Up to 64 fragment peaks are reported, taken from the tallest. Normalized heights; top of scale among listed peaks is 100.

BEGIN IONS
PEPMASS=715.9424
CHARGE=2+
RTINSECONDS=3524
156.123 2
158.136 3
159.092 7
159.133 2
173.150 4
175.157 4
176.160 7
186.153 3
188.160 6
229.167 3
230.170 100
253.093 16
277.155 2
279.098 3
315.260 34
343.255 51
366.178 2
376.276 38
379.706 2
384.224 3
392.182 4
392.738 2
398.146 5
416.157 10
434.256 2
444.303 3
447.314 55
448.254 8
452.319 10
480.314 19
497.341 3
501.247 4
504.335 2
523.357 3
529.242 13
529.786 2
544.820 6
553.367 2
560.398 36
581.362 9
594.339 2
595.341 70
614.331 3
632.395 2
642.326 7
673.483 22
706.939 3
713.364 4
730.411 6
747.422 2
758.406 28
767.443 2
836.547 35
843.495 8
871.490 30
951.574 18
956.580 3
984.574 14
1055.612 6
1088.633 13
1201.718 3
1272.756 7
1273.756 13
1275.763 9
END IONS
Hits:
1) (tmt)-LHDYLIAK(tmt) - secure, 99%
Modifications: a TMT 6/10/11-plex tag on the N-terminus and a TMT 6/10/11-plex tag on K8; Molecular formula: C62[13C]8H113N13[15N]2O16; Monoisotopic mass: 1429.8699 Da; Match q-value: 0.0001; Neutral mass: 1429.870 Da; Order not fixed by the main ion series: none
Identified fragments: 230.170: tag ion, 595.341: b3, 447.314: y2, 343.255: b1, 376.276: y1, 560.398: y3, 836.547: y5, 315.260: a1, 871.490: b5, 758.406: b4, 673.483: y4, 480.314: b2, 951.574: y6, 253.093: internal HD, 984.574: b6, 1088.633: y7, 529.242: internal HDYL, 416.157: internal HDY, 452.319: a2, 843.495: a5, 730.411: a4, 544.820: y7 2+, 1055.612: b7, 392.182: internal DYL, 279.098: internal DY, 956.580: a6, 706.939: parent-H2O 2+, 379.706: b4 2+, 277.155: internal YL
Further peaks fit a co-eluting peptide: (tmt)-ITHWQYLTQDQQK(tmt), charge 3, m/z 716.39; its peaks: 444.303: b2, 504.335: y2, 581.362: b3, 632.395: y3, 747.422: y4, 767.443: b4

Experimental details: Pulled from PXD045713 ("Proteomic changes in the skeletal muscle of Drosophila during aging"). The sample material stems from Drosophila melanogaster. Conditions of this sample: run type: fraction series; strain: w1118; material: thorax (skeletal muscle), male; mixed conditions: age 1 week and 8 weeks; fraction: 6. The protein sample was treated with trypsin for digestion. Recorded with HCD fragmentation (instrument: Orbitrap Fusion).